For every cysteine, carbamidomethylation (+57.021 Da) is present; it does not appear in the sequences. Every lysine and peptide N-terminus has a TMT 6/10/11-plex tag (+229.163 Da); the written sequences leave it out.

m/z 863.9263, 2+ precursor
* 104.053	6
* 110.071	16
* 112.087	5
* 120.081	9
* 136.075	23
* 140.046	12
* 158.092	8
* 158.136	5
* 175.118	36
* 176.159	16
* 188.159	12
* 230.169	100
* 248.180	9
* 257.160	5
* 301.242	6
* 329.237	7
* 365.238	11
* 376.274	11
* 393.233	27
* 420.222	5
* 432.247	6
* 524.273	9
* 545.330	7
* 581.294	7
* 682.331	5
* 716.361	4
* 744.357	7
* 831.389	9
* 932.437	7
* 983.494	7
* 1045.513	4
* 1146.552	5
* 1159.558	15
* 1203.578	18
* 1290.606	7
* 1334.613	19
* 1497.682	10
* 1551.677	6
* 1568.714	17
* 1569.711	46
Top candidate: YMGYSTLGGMYVR
Chance of being right: 99%
Modified residues: only the fixed ones; Chemical formula: C75[13C]4H120N17[15N]O21S2; Monoisotopic mass: 1725.8421 Da; Mass error: -2.4 ppm; Backbone bonds with an ion: 10 of 12; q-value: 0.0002; Protein's organism: Nematostella vectensis; Observed mass: 1725.838 Da; Order taken from the database: Y11-V12
Fragment ions: 230.169 cleaved tag; 175.118 y(1); 393.233 b(1); 136.075 immonium Y; 1334.613 y(12); 1203.578 y(11); 1159.558 b(9); 365.238 a(1); 524.273 b(2); 831.389 b(5); 158.092 y(1)-NH3; 932.437 b(6); 983.494 y(9); 744.357 b(4); 1290.606 b(10); 581.294 b(3); 104.053 immonium M; 257.160 y(2)-NH3; 420.222 y(3)-NH3; 682.331 y(6); 1146.552 y(10); 112.087 immonium R-NH3; 716.361 a(4); 1045.513 b(7)

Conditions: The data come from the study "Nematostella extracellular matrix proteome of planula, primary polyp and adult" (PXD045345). Sample organism: Nematostella vectensis. Sample conditions: material: decellularized mesoglea (extracellular matrix). Proteins were subjected to digestion with trypsin. Measured on Q Exactive.